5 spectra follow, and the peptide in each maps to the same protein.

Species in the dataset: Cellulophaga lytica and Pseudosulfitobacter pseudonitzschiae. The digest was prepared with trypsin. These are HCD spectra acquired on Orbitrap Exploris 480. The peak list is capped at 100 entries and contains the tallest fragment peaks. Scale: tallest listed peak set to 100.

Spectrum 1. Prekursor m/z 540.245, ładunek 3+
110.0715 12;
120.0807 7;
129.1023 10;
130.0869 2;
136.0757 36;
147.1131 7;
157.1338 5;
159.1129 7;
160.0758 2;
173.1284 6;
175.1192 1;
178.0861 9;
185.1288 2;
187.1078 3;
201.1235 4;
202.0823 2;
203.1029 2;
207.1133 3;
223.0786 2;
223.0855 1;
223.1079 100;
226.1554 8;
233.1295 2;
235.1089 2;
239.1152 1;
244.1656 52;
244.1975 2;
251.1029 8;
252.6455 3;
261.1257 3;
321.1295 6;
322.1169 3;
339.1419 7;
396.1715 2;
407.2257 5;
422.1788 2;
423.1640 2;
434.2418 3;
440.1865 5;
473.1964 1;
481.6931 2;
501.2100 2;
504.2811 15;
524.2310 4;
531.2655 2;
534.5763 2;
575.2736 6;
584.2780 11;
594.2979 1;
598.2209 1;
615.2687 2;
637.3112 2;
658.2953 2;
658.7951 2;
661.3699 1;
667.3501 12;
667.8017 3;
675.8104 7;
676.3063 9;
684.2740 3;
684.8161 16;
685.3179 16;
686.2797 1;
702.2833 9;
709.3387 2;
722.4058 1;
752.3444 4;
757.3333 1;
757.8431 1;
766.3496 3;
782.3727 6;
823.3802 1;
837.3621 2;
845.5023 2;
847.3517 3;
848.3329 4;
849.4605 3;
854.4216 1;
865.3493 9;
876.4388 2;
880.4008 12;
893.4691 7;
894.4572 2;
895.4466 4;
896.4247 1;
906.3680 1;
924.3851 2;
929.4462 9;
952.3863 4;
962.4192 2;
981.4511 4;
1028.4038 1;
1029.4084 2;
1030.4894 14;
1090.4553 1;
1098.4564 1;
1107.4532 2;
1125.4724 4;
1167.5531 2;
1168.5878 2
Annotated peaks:
223.1079 → a2+
244.1656 → y2+
136.0757 → imm. Y
685.3179 → y11++ isotope
684.8161 → y11++
504.2811 → y4+
1030.4894 → y8+
667.3501 → y5+
110.0715 → imm. H
584.2780 → y9++
129.1023 → y1-H2O+
929.4462 → y7+
676.3063 → y11-NH3++
226.1554 → y2-H2O+
251.1029 → b2+
675.8104 → y11-H2O++
339.1419 → internal SNH
147.1131 → y1+
120.0807 → imm. F
575.2736 → y9-H2O++
321.1295 → internal SNH-H2O
782.3727 → y6+
407.2257 → y3+
440.1865 → internal SNHT
952.3863 → b8+
766.3496 → y12++
261.1257 → internal YP
252.6455 → y4++
501.2100 → internal HTFD
233.1295 → internal YP-CO
202.0823 → internal SN
837.3621 → b7+
1167.5531 → y9+
130.0869 → y1-NH3+
534.5763 → parent-NH3+++
924.3851 → a8+
239.1152 → internal HT
757.8431 → y12-NH3++
757.3333 → y12-H2O++
Matches:
#1 SYSNHTFDYPYPK (99%)
Apparently also in the isolation window: VTGADIMMSR [z=2] - y1+ 175.1192, b2+ 201.1235, y4+ 524.2310, y6+ 752.3444, y7+ 823.3802, y8+ 880.4008, y9+ 981.4511

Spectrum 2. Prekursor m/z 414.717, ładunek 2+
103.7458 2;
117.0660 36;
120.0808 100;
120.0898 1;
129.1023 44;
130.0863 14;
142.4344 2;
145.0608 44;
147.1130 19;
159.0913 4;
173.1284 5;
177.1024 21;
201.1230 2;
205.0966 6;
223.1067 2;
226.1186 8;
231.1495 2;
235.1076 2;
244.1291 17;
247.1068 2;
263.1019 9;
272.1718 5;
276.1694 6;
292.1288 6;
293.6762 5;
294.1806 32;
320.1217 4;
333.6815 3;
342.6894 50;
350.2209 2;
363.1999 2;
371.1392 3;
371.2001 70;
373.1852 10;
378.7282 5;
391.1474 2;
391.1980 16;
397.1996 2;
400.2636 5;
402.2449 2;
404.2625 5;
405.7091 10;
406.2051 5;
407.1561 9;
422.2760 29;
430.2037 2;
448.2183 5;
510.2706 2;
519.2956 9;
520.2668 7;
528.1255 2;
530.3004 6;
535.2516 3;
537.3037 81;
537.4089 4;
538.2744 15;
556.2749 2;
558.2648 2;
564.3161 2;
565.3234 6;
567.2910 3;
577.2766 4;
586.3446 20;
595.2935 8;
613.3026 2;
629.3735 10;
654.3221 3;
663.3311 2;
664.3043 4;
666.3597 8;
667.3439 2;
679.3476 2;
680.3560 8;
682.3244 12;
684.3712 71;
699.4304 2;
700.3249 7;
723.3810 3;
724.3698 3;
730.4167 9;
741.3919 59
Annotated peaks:
120.0808 → imm. F
537.3037 → y4+
684.3712 → y5+
371.2001 → y6++
741.3919 → y6+
342.6894 → y5++
145.0608 → b2+
129.1023 → y1-H2O+
117.0660 → a2+
294.1806 → y2+
422.2760 → y3+
177.1024 → internal GF-CO
147.1130 → y1+
244.1291 → internal DK
391.1980 → internal FDK
130.0863 → y1-NH3+
682.3244 → b6+
405.7091 → parent-H2O++
407.1561 → b4+
519.2956 → y4-H2O+
263.1019 → internal FD
666.3597 → y5-H2O+
276.1694 → y2-H2O+
205.0966 → internal GF
292.1288 → b3+
404.2625 → y3-H2O+
406.2051 → parent-NH3++
448.2183 → internal GFDK
320.1217 → internal GFD
664.3043 → b6-H2O+
654.3221 → a6+
723.3810 → y6-H2O+
535.2516 → b5+
724.3698 → y6-NH3+
333.6815 → y5-H2O++
235.1076 → internal FD-CO
667.3439 → y5-NH3+
Matches:
#1 SGFDKFK (99%)
Apparently also in the isolation window: VTVQNLR [z=2] - b2+ 201.1230, y3+ 402.2449, y4+ 530.3004, y5+ 629.3735, y6+ 730.4167

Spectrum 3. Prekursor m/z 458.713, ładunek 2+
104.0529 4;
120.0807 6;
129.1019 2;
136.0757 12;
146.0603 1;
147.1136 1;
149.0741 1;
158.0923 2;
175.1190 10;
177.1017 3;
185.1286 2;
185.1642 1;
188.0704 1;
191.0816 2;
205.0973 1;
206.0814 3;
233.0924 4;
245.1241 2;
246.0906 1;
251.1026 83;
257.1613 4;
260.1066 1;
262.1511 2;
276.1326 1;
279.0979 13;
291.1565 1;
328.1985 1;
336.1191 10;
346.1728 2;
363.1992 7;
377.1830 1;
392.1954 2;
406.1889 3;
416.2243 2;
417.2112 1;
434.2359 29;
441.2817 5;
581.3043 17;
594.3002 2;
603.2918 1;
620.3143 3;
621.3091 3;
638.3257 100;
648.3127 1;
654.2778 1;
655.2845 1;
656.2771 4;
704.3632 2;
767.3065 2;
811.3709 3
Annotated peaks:
638.3257 → y6+
251.1026 → a2+
434.2359 → y4+
581.3043 → y5+
279.0979 → b2+
136.0757 → imm. Y
336.1191 → b3+
175.1190 → y1+
363.1992 → y3+
120.0807 → imm. F
620.3143 → y6-H2O+
177.1017 → internal GF-CO
245.1241 → y2-NH3+
346.1728 → y3-NH3+
416.2243 → y4-H2O+
158.0923 → y1-NH3+
262.1511 → y2+
392.1954 → y7-H2O++
205.0973 → internal GF
291.1565 → y5++
417.2112 → y4-NH3+
276.1326 → internal GFA
377.1830 → internal GFAT
Matches:
#1 DYGFATSR (99%)

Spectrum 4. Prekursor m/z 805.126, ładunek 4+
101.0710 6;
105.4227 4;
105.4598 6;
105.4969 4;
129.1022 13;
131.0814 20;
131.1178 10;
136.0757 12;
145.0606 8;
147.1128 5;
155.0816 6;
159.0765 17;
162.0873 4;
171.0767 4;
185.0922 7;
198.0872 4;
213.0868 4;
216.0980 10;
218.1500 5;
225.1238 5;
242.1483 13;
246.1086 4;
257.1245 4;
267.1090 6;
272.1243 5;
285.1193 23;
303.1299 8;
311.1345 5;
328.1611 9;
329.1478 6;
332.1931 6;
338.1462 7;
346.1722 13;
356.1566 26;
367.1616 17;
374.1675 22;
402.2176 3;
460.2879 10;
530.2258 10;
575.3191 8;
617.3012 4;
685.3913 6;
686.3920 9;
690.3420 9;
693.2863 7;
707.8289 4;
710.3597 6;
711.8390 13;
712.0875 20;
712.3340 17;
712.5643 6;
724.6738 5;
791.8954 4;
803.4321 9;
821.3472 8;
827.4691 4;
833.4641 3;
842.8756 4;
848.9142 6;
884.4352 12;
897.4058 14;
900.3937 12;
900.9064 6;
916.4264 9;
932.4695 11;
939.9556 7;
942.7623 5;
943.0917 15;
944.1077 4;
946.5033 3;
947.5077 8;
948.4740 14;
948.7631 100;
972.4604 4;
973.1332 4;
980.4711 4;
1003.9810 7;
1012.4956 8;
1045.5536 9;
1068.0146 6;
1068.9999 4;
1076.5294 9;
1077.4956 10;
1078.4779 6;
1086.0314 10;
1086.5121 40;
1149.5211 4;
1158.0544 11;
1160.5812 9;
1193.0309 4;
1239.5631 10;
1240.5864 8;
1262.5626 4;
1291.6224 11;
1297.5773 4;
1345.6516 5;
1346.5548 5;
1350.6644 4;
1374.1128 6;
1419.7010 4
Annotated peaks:
356.1566 → b5-H2O+
285.1193 → b4-H2O+
374.1675 → b5+
131.0814 → a2+
159.0765 → b2+
367.1616 → internal PGPD
346.1722 → a5+
129.1022 → y1-H2O+
136.0757 → imm. Y
884.4352 → y15++
1291.6224 → y11+
1158.0544 → y19++
932.4695 → y8+
460.2879 → y4+
530.2258 → internal PGPDY
216.0980 → internal ASG
1045.5536 → y9+
690.3420 → y6+
916.4264 → y23+++
803.4321 → y7+
1160.5812 → y10+
328.1611 → internal QQA
1076.5294 → y18++
303.1299 → b4+
575.3191 → y5+
145.0606 → internal SG
1012.4956 → y17++
693.2863 → internal PGPDYY
1003.9810 → y17-NH3++
185.0922 → internal PD-CO
939.9556 → y16-NH3++
710.3597 → y12++
848.9142 → y14++
332.1931 → y3+
1068.0146 → y18-NH3++
155.0816 → internal PG
101.0710 → imm. Q
147.1128 → y1+
218.1500 → y2+
246.1086 → b3+
791.8954 → y13++
198.0872 → internal ASG-H2O
257.1245 → internal QQ
213.0868 → internal PD
972.4604 → y25+++
402.2176 → y7++
Matches:
#1 SASGAPGPDYYQQQANYKMDIELDDKNAK (99%)

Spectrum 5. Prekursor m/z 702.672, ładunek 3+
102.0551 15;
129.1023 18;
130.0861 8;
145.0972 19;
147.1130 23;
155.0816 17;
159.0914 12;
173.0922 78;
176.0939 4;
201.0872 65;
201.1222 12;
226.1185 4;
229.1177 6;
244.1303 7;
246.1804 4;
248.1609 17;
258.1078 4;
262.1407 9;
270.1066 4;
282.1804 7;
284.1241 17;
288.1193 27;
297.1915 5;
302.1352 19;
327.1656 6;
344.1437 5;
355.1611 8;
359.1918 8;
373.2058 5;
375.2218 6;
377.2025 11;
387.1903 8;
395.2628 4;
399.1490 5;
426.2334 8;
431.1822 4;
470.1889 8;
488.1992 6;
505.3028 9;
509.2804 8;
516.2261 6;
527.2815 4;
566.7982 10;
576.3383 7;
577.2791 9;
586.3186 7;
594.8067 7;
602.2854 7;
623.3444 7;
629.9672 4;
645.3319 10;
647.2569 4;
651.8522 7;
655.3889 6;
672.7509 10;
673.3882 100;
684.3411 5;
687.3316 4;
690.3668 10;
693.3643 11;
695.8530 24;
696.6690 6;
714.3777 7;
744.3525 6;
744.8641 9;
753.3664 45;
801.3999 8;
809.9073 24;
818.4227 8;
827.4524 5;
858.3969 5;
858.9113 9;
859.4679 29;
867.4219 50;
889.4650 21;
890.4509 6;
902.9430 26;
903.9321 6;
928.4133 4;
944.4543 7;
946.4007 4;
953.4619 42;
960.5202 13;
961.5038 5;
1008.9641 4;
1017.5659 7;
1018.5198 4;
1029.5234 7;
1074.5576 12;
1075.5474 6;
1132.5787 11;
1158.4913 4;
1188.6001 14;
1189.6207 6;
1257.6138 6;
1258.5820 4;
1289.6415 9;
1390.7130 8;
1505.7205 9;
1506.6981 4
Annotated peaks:
673.3882 → y6+
173.0922 → a2+
201.0872 → b2+
867.4219 → y15++
753.3664 → y13++
953.4619 → y17++
859.4679 → y7+
288.1193 → internal TAD
902.9430 → y16++
695.8530 → y12++
809.9073 → y14++
147.1130 → y1+
302.1352 → b3+
129.1023 → y1-H2O+
248.1609 → y2+
284.1241 → b3-H2O+
102.0551 → imm. E
1188.6001 → y10+
960.5202 → y8+
159.0914 → imm. W
201.1222 → internal DI-CO
1074.5576 → y9+
377.2025 → y3+
645.3319 → y11++
1505.7205 → y13+
1289.6415 → y11+
505.3028 → y4+
858.9113 → y15-NH3++
1390.7130 → y12+
355.1611 → b4-H2O+
359.1918 → y3-H2O+
130.0861 → y1-NH3+
470.1889 → b5-H2O+
801.3999 → y14-NH3++
426.2334 → internal PAKE
576.3383 → y5+
944.4543 → y17-H2O++
594.8067 → y10++
229.1177 → internal DI
488.1992 → b5+
744.3525 → y13-H2O++
696.6690 → parent-H2O+++
344.1437 → internal DID
297.1915 → internal PAK
527.2815 → internal PAKET
687.3316 → y12-NH3++
270.1066 → internal TAD-H2O
Matches:
#1 AETADIDTTNNTWPAKETK (99%)
Apparently also in the isolation window: TGIDKAQISDLDK [z=2] - y2+ 262.1407, y3+ 375.2218, b4+ 387.1903, b6+ 586.3186, y6+ 690.3668, b7+ 714.3777, y7+ 818.4227, y8+ 889.4650, y9+ 1017.5659, b10+ 1029.5234, y10+ 1132.5787

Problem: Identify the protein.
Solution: Putative aminopeptidase (Celly_0601, F0RAP3, Cellulophaga lytica).

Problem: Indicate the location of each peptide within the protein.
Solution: SASGAPGPDYYQQQANYKMDIELDDKNAK (53-81), DYGFATSR (327-334), SYSNHTFDYPYPK (379-391), AETADIDTTNNTWPAKETK (739-757), SGFDKFK (758-764).

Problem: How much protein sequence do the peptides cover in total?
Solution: 10% (76 of 769 residues).